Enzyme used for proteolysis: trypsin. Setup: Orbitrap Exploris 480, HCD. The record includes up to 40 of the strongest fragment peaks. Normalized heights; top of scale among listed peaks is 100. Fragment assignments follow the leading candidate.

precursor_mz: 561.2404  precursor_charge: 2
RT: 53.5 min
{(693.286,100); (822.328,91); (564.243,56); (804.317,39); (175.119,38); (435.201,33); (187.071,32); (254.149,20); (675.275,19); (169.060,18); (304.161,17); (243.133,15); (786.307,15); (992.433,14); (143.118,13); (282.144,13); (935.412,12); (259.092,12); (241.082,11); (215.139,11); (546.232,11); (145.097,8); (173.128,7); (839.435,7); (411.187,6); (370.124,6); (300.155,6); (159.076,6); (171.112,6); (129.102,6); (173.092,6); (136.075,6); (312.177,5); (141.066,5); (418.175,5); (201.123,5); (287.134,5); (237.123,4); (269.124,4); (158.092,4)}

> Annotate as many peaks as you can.
175.119 y1
304.161 y2
435.201 y3
564.243 y4
693.286 y5
822.328 y6
935.412 y7
992.433 y8
187.071 b2
300.155 b3
158.092 y1-NH3
287.134 y2-NH3
418.175 y3-NH3
546.232 y4-H2O
675.275 y5-H2O
804.317 y6-H2O
169.060 b2-H2O
282.144 b3-H2O
411.187 b4-H2O
159.076 a2
143.118 internal GL-CO
171.112 internal GL
215.139 internal LE-CO
241.082 internal EE-H2O
243.133 internal LE
259.092 internal EE

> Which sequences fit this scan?
1) EGLEEEMER (0.99)